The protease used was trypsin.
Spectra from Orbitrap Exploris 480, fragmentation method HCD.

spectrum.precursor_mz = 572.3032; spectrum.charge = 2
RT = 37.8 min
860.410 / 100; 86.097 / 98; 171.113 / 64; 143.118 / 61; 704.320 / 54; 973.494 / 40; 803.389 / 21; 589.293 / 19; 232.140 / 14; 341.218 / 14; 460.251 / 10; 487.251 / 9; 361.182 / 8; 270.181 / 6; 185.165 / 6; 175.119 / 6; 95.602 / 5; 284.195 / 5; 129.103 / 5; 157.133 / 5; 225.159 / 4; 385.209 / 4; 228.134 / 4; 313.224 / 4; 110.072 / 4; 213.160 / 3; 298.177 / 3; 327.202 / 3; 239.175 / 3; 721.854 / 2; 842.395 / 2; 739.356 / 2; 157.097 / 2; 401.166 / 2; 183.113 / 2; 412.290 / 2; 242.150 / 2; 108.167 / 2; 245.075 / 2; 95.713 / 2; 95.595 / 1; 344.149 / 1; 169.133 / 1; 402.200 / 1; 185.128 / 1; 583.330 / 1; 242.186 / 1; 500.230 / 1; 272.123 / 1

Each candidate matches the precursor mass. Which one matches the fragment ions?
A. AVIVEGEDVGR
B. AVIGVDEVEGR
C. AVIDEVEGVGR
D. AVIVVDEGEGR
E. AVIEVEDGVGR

Answer: B
Matched b and y ions: 7 for A, 14 for B, 7 for C, 8 for D and 7 for E.

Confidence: secure
Peak annotations: Imm-L/I at 86.097 | internal GV-CO at 129.103 | a2 at 143.118 | internal GV at 157.097 | b2 at 171.113 | y1 at 175.119 | internal VI-CO at 185.165 | internal VI at 213.160 | y2 at 232.140 | internal DE at 245.075 | internal VIG at 270.181 | internal GVD at 272.123 | b3 at 284.195 | a4 at 313.224 | b4 at 341.218 | y6-NH3++ at 344.149 | y3 at 361.182 | internal IGVD at 385.209 | internal GVDE at 401.166 | y7++ at 402.200 | y4 at 460.251 | y9++ at 487.251 | y5 at 589.293 | y6 at 704.320 | y7 at 803.389 | y8-H2O at 842.395 | y8 at 860.410 | y9 at 973.494